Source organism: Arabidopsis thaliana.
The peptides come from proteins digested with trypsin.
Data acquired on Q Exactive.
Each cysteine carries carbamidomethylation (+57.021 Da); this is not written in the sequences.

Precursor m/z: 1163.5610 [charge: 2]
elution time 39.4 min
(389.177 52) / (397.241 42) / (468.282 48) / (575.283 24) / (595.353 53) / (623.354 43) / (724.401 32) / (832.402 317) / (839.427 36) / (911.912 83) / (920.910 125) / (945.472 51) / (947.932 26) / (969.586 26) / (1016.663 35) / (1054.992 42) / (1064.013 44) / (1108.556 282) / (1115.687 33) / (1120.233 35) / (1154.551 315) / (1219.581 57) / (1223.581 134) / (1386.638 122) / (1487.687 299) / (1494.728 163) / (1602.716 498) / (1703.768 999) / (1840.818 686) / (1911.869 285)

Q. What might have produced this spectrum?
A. SLLTAHTDTYDYLPYFYSR
How sure: firm

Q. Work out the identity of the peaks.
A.
832.402	y6
945.472	y7
1108.556	y8
1223.581	y9
1386.638	y10
1487.687	y11
1602.716	y12
1703.768	y13
1840.818	y14
920.910	y14²⁺
1911.869	y15
623.354	b6
724.401	b7
839.427	b8
1494.728	b13
911.912	y14-H2O²⁺
947.932	y15-NH3²⁺
1054.992	y17-NH3²⁺
397.241	b4-H2O
468.282	b5-H2O
1154.551	parent-H2O²⁺

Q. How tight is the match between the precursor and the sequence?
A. The m/z should be 1163.5550 in theory, so the error is +5.2 ppm.

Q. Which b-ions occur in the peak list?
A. b6, b7, b8 and b13.

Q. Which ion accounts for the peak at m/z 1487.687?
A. The peak at m/z 1487.687 belongs to y11, i.e. the last 11 residues (TYDYLPYFYSR), charge 1+.